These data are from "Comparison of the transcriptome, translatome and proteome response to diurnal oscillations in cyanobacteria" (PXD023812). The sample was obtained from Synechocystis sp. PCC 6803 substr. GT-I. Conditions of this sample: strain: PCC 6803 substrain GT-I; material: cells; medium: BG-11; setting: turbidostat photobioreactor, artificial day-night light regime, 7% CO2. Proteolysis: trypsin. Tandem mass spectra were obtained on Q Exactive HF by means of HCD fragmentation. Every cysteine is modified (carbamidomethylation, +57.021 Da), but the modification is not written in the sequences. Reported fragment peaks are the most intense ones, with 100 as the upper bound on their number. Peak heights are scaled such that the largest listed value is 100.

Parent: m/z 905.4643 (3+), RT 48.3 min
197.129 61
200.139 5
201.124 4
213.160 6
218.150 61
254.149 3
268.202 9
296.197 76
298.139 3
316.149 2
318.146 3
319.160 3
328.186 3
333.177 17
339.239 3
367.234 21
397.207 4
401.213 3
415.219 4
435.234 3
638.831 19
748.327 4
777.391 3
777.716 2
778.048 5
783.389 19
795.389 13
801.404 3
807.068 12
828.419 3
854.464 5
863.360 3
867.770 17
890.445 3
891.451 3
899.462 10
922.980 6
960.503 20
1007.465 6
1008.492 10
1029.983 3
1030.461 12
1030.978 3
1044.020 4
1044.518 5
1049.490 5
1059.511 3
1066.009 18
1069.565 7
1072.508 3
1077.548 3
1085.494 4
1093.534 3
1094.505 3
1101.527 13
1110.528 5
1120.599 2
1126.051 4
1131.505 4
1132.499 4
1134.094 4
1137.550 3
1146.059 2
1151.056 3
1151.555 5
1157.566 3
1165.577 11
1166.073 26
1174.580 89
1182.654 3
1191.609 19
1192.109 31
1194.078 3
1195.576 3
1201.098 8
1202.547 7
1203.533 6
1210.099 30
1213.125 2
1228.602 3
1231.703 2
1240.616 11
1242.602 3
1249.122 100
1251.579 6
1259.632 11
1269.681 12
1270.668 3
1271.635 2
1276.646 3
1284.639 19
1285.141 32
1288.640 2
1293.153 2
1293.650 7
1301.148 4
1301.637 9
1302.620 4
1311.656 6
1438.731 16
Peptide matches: {"(+26.02)-LGVAPYNESRPVELRPDFSLDDAK": "70%"}
Precursor neutral mass: 2713.371 Da
Explained peaks: 197.129: b2 | 200.139: y2-H2O | 201.124: y2-NH3 | 218.150: y2 | 268.202: a3 | 296.197: b3 | 316.149: y3-NH3 | 333.177: y3 | 339.239: a4 | 367.234: b4 | 638.831: y11++ | 795.389: y7 | 807.068: y21+++ | 854.464: b15++ | 899.462: p-H2O+++ | 922.980: y16++ | 960.503: b17++ | 1007.465: y9 | 1044.518: y18++ | 1077.548: b19++ | 1126.051: y19++ | 1134.094: b20++ | 1165.577: y20-H2O++ | 1166.073: y20-NH3++ | 1174.580: y20++ | 1191.609: b21++ | 1192.109: b21++ isotope | 1201.098: y21-H2O++ | 1210.099: y21++ | 1240.616: b22-NH3++ | 1249.122: b22++ | 1259.632: y22++ | 1276.646: y11 | 1284.639: b23++ | 1285.141: b23++ isotope | 1438.731: b13